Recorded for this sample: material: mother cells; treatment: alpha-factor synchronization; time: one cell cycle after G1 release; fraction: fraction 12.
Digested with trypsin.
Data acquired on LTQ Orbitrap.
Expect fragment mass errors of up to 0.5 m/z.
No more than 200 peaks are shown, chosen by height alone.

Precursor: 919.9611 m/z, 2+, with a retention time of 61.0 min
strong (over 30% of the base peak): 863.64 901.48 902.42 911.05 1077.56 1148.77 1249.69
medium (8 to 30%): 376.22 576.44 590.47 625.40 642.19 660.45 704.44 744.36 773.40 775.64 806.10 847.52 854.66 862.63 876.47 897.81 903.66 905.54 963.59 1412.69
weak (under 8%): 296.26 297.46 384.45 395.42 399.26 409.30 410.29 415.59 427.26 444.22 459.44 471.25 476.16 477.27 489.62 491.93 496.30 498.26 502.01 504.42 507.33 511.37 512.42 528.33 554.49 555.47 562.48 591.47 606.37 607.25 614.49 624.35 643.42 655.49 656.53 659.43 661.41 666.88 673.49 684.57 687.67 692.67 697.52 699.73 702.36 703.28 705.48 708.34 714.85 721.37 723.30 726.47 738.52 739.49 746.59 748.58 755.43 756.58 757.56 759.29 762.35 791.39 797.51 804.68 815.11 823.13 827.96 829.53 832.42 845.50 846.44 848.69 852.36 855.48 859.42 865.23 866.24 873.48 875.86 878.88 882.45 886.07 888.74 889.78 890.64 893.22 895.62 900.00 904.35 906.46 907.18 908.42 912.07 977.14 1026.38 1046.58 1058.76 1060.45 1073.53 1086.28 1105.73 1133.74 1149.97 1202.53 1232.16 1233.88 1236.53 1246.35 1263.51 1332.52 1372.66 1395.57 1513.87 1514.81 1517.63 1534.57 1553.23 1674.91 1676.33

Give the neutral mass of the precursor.
M = (m/z − 1.00728) × 2 = 1837.908 Da.

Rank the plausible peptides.
IPDTYTANTSAQSIASAK
Certainty: confident, 99%

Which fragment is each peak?
ion	m/z
prec-H2O^2+	911.05
y13	1249.69
y11	1077.56
y17^2+	863.64
y12	1148.77
y10	963.59
y14	1412.69
y9	862.63
y17-H2O^2+	854.66
y7	704.44
y6	576.44
b8	876.47
b7-H2O	744.36
y13^2+	625.40
y8	775.64
y4	376.22
y16-H2O^2+	806.10
b5	590.47
y15	1513.87
a5	562.48
b6-H2O	673.49
b8-NH3	859.42
b10-H2O	1046.58
b4-H2O	409.30
b12	1263.51
y9-NH3	845.50
y12 13C	1149.97
y15 13C	1514.81
y7 13C	705.48

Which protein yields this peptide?
Nucleoporin NUP60 (NUP60, P39705), residues 237 to 254.

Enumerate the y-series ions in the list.
y4, y6, y7, y8, y9, y10, y11, y12, y13, y14, y15 and y17.